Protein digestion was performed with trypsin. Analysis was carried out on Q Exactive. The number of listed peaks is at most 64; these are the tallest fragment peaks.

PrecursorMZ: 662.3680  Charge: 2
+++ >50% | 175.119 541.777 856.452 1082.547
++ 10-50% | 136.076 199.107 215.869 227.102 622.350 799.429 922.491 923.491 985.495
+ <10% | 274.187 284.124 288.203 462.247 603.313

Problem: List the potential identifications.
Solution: KLPEGPVAEEVR (prob. 0.99)

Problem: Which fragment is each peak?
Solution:
y(10): 1082.547
y(10)^2+: 541.777
y(8): 856.452
y(1): 175.119
b(6): 622.350
PE internal: 227.102
PE-CO internal: 199.107
y(9): 985.495
y(7): 799.429
y(5): 603.313
PEG internal: 284.124
y(2): 274.187

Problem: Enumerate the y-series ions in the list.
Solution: y1, y2, y5, y7, y8, y9 and y10.

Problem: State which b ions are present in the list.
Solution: b6.

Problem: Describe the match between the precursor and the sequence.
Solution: Referenced to the computed m/z of 662.3670, the error is +1.5 ppm.